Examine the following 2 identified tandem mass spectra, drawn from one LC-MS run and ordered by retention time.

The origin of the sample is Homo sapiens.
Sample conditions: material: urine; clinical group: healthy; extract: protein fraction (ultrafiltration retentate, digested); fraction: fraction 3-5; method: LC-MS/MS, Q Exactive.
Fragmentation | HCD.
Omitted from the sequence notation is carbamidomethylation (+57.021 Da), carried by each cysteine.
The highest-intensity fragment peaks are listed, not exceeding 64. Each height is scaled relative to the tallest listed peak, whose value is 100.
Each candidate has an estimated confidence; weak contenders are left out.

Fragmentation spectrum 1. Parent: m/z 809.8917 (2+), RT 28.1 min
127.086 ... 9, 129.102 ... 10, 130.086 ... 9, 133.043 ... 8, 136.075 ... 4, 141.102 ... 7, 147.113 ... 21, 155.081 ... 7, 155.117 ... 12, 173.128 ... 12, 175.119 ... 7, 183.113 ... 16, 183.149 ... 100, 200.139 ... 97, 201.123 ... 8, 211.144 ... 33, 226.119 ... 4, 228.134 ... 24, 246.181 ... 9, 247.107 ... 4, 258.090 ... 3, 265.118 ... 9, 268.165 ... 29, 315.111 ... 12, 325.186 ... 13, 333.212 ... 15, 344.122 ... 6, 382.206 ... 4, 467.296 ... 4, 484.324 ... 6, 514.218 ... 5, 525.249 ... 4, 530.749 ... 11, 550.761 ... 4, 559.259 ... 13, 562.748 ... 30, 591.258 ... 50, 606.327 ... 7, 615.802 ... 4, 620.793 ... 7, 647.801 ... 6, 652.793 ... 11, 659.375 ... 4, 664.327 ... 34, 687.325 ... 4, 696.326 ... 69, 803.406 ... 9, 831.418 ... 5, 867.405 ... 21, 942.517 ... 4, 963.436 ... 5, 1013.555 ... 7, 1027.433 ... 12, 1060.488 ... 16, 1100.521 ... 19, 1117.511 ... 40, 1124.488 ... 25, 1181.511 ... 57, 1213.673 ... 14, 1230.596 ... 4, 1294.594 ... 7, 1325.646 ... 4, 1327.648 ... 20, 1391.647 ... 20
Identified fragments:
127.086  GP-CO internal
129.102  y1-H2O
130.086  y1-NH3
133.043  imm C(cam)
147.113  y1
155.081  GP internal
173.128  LS-CO internal
183.113  LS-H2O internal
183.149  IP-CO internal
200.139  a2
201.123  LS internal
211.144  IP internal
228.134  b2
246.181  y2
258.090  PC internal
268.165  PIG internal
315.111  GPC internal
325.186  b3
333.212  y3
514.218  y9^2
525.249  PIGPC internal
530.749  y10-CH4SO^2
559.259  y11-CH4SO^2
562.748  y10^2
591.258  y11^2
606.327  y5
615.802  y12-CH4SO^2
647.801  y12^2
664.327  y13-CH4SO^2
687.325  y13-H2O^2
696.326  y13^2
803.406  y8-CH4SO
867.405  y8
963.436  y9-CH4SO
1027.433  y9
1060.488  y10-CH4SO
1117.511  y11-CH4SO
1124.488  y10
1181.511  y11
1230.596  y12-CH4SO
1294.594  y12
1327.648  y13-CH4SO
1391.647  y13
Hits:
- NIPIGPCGGM(+15.99)CLSVK [firm]
Cleavages seen: 10 of 14 | Protein's organism: Homo sapiens | Stretches of unproven order: N1-I2, G8-M10, C11-L12

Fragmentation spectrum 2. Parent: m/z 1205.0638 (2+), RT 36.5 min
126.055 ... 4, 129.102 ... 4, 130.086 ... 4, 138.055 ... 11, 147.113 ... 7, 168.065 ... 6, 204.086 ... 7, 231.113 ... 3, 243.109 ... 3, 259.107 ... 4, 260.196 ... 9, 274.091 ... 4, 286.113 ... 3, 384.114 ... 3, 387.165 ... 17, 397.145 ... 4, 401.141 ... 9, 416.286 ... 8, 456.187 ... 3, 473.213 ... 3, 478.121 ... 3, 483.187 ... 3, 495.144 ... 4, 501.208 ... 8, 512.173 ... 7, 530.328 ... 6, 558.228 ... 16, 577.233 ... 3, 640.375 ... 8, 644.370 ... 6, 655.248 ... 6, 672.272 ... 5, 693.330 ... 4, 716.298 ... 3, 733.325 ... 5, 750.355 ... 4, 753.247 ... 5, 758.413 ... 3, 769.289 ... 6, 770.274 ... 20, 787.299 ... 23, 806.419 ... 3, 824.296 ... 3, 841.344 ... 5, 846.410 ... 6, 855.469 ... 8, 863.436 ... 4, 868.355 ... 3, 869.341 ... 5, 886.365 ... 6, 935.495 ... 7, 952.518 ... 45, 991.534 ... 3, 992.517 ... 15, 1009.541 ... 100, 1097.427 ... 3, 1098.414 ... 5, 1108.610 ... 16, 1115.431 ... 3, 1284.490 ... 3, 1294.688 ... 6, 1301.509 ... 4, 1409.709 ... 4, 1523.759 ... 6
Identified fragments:
129.102  y1-H2O
130.086  y1-NH3
147.113  y1
231.113  a2
243.109  QN internal
259.107  b2
260.196  y2
286.113  NGN internal
387.165  b3
401.141  NGND internal
416.286  y4
473.213  a4
501.208  b4
530.328  y5
558.228  b5
644.370  y6
655.248  b6-NH3
672.272  b6
758.413  y7
769.289  b7-H2O
770.274  b7-NH3
787.299  b7
855.469  y8
868.355  b8-H2O
869.341  b8-NH3
886.365  b8
935.495  y9-NH3
952.518  y9
992.517  y10-NH3
1009.541  y10
1097.427  b10-H2O
1098.414  b10-NH3
1108.610  y11
1115.431  b10
1284.490  b11-NH3
1294.688  y12
1301.509  b11
1409.709  y13
1523.759  y14
Hits:
- (-17.03)-QFQNGNDVNDWVGPPNNNGVIK [firm]
Cleavages seen: 19 of 21 | Stretches of unproven order: Q1-F2, G19-V20